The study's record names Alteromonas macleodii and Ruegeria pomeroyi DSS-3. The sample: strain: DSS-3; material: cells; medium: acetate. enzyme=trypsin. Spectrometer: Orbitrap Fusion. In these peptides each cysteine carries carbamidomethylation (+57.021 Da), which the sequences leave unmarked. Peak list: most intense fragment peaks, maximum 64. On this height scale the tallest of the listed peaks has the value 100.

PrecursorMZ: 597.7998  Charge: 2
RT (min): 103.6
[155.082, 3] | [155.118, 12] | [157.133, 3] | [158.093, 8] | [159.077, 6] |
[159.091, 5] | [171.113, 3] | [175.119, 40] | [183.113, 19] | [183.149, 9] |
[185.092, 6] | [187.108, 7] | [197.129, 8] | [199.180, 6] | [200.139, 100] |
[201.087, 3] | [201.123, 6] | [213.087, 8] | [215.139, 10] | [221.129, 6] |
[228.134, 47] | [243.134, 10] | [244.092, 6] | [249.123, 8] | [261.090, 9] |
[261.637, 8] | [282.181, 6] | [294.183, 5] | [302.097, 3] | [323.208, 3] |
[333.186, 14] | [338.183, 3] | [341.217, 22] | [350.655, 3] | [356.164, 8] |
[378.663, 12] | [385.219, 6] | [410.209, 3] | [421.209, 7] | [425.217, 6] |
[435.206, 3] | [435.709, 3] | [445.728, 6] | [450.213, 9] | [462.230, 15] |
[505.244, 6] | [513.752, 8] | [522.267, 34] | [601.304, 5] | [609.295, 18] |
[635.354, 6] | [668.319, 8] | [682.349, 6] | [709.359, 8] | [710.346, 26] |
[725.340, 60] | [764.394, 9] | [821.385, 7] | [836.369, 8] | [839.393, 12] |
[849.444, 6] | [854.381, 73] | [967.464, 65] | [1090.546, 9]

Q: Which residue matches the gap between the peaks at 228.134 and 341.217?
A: Gap 113.083: leucine or isoleucine (L/I), residue mass 113.084.

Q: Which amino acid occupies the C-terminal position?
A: That is arginine (R).

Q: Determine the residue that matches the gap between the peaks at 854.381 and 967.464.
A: It works out to 113.083, which fits leucine or isoleucine (L/I) (residue mass 113.084).

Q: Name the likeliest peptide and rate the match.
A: NLLEGAFSGMR, probability 0.99

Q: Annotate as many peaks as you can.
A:
mz,ion
200.139,a2+
854.381,y8+
967.464,y9+
725.340,y7+
228.134,b2+
175.119,y1+
341.217,b3+
243.134,internal LE
215.139,internal LE-CO
450.213,y4+
158.093,y1-NH3+
836.369,y8-H2O+
668.319,y6+
323.208,b3-H2O+

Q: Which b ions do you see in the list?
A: b2 and b3.

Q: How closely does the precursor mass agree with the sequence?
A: The m/z should be 597.8004 in theory, so the error is -1.0 ppm.

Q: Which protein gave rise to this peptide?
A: DNA-binding response regulator, LuxR family (SPO2369, Q5LQW4, Ruegeria pomeroyi), residues 19 to 29.

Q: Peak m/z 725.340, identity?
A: At m/z 725.340: y7+, corresponding to the last 7 residues (GAFSGMR), charge 1+.